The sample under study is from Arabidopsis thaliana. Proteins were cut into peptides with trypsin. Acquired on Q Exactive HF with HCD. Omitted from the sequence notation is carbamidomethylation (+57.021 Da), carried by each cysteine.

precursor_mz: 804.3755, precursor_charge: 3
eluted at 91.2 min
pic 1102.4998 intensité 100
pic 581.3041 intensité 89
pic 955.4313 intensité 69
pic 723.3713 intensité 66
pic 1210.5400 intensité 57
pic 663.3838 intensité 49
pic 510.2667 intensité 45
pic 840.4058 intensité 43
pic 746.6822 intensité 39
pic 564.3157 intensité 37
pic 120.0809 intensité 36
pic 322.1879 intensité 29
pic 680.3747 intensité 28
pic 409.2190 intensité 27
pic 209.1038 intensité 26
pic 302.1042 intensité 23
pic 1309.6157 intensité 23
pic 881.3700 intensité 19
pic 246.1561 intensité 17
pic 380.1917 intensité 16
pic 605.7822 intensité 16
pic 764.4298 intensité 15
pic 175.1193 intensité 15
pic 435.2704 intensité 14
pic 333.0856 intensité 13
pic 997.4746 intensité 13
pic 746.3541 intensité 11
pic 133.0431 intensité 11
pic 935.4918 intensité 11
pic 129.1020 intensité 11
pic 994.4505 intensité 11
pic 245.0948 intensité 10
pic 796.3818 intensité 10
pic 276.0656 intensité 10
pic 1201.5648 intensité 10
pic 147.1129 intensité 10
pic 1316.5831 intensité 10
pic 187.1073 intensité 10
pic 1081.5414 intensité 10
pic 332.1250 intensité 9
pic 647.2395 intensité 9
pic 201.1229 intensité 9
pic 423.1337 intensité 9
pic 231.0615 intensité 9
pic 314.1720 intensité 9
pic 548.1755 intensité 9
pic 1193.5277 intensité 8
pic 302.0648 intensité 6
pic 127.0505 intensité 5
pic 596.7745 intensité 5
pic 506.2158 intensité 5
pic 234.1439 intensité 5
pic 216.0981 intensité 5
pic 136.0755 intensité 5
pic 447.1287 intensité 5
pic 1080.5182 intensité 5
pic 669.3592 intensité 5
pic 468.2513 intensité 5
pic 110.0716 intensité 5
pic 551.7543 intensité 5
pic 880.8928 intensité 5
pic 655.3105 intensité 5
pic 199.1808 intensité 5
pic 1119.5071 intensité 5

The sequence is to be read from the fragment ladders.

Precursor m/z 804.3755, charge 3+, neutral mass 2410.105 Da.

For the y series, read from the C-terminus and start from water plus a proton (19.018):
y1 175.1193: +156.1015 = R
y2 246.1561: +71.0368 = A
y3 409.2190: +163.0629 = Y
y4 510.2667: +101.0477 = T
y5 581.3041: +71.0374 = A
y6 680.3747: +99.0706 = V
y7 840.4058: +160.0311 = C(+57.02)
y8 955.4313: +115.0255 = D
y9 1102.4998: +147.0685 = F
y10 1201.5648: +99.0650 = V
y11 1316.5831: +115.0183 = D
Intact peptide (MH+) less the final y ion: 1094.53 = a gap (residues unknown)

b series, N-terminal end first, starting from the mass of a proton (1.007):
b2 209.1038: +208.0965 = maybe A + H; order not shown
b3 322.1879: +113.0841 = L/I
b4 435.2704: +113.0825 = L/I
b5 564.3157: +129.0453 = E
b6 663.3838: +99.0681 = V
b7 764.4298: +101.0460 = T
b9 935.4918: +171.0620 = maybe G + N; order not shown
b11 1210.5400: +275.0482 = maybe C(+57.02) + D; order not shown
b12 1309.6157: +99.0757 = V

Across the two ladders, b 935.4918 to the complement of y 1316.5831: 160.04 = C(+57.02)

Reading, N- to C-terminus: [208.0965 Da]LLEVT[171.0620 Da]CDVFDCVATYAR (unresolved stretches are given as masses). L stands for leucine or isoleucine, which have the same mass.

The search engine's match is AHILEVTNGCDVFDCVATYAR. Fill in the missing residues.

208.0965: AH, 208.096 by calculation
171.0620: NG, 171.064 by calculation
The whole peptide comes to 2410.105 Da, against 2410.105 measured.

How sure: 0.99
Interpreted peaks: 110.0716 immonium H; 120.0809 immonium F; 133.0431 immonium C(cam); 136.0755 immonium Y; 175.1193 y1; 201.1229 internal-VT; 209.1038 b2; 216.0981 internal-TN; 246.1561 y2; 276.0656 internal-CD; 322.1879 b3; 333.0856 internal-GCD; 409.2190 y3; 423.1337 internal-FDC; 435.2704 b4; 447.1287 internal-NGCD; 468.2513 b9++; 510.2667 y4; 551.7543 y9++; 564.3157 b5; 581.3041 y5; 596.7745 b11-H2O++; 605.7822 b11++; 655.3105 b12++; 663.3838 b6; 680.3747 y6; 764.4298 b7; 840.4058 y7; 935.4918 b9; 955.4313 y8; 1102.4998 y9; 1193.5277 b11-NH3; 1201.5648 y10; 1210.5400 b11; 1309.6157 b12; 1316.5831 y11